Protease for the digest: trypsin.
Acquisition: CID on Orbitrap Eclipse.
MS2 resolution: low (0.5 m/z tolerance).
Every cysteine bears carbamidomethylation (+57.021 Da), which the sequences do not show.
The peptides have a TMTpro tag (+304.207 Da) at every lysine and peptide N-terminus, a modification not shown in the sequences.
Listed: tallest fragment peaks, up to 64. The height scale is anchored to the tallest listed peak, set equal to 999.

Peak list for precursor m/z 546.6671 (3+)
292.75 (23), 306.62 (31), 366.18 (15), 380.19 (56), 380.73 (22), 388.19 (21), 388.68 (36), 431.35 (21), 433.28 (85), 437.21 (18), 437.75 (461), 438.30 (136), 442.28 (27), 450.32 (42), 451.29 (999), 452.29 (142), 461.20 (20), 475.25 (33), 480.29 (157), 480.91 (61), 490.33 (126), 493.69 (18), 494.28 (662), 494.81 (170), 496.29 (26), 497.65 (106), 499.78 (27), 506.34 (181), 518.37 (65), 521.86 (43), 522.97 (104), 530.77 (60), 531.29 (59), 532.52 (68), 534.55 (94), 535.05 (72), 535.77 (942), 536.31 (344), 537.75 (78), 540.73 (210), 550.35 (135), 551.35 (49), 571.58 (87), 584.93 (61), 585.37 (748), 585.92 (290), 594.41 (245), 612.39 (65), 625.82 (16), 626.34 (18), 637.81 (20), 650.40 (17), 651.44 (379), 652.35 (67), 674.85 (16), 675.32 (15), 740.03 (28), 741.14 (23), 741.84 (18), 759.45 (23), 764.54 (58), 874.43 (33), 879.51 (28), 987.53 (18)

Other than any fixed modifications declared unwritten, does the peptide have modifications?
No modifications to list.

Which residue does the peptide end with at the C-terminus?
Lysine, written K.

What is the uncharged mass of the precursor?
1636.979 Da, found by subtracting 1.00728 from the m/z and multiplying the difference by 3.

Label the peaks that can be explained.
451.29 (y1 +K); 550.35 (y2 +V); 651.44 (y3 +T); 764.54 (y4 +L); 879.51 (y5 +D); 442.28 (b1 +H); 612.39 (b3 +GL); 759.45 (b4 +F); 380.19 (b4^2); 874.43 (b5 +D); 437.75 (b5^2); 987.53 (b6 +L); 494.28 (b6^2); 433.28 (y1-H2O); 535.77 (b7-H2O^2); 585.37 (b8-H2O^2); 594.41 (b8^2 or b3-H2O); 540.73 (p-H2O^3); 452.29 (y1 M+1); 551.35 (y2 M+1); 652.35 (y3 M+1)

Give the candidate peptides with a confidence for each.
HGLFDLTVK
Estimated confidence: 99%
Lower-ranked matches: none close

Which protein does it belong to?
Imidazoleglycerol-phosphate dehydratase (hisB, A0A291Q679), residues 47 to 55.

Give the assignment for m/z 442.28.
The peak at m/z 442.28 belongs to b1, i.e. the first residue (H), charge 1+.